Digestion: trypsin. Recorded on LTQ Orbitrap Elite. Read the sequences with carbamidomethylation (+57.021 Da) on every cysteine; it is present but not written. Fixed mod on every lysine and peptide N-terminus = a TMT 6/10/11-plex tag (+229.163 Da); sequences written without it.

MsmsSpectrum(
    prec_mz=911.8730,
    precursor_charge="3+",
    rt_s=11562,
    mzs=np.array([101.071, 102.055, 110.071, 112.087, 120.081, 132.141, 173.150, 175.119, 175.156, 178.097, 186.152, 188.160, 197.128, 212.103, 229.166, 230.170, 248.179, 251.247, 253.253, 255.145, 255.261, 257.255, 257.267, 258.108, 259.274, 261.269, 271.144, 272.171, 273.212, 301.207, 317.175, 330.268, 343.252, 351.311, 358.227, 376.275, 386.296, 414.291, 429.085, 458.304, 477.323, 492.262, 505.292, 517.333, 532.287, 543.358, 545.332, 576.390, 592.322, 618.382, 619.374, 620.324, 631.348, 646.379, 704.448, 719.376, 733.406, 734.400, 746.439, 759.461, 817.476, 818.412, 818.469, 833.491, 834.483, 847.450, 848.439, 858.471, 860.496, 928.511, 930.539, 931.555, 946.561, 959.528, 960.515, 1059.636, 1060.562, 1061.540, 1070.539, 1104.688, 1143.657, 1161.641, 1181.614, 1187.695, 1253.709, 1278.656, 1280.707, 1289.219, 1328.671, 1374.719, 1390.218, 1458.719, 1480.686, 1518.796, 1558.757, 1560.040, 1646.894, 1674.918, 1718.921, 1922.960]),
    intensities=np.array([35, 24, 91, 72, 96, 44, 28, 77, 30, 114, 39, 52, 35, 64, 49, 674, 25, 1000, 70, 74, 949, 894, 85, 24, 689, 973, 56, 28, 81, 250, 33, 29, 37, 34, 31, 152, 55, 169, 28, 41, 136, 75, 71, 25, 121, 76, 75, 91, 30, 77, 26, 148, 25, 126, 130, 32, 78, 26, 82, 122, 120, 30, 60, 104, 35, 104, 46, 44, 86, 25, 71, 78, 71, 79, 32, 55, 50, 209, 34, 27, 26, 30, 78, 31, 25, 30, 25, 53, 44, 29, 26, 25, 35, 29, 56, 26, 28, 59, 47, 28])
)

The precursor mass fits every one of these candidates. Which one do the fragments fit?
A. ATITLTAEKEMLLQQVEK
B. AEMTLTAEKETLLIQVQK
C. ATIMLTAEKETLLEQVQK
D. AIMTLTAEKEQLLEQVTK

Option: D; peptide: AIMTLTAEKEQLLEQVTK. Matches among the b and y ions: 4 for A, 2 for B, 6 for C and 11 for D.

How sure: 99%
Assignments:
| m/z | ion |
|---|---|
| 101.07 | imm Q |
| 102.06 | imm E |
| 230.17 | tag ion |
| 273.21 | a1 |
| 301.21 | b1 |
| 376.28 | y1 |
| 386.30 | a2 |
| 414.29 | b2 |
| 477.32 | y2 |
| 517.33 | a3 |
| 545.33 | b3 |
| 576.39 | y3 |
| 618.38 | a4 |
| 646.38 | b4 |
| 704.45 | y4 |
| 759.46 | b5 |
| 833.49 | y5 |
| 931.56 | b7 |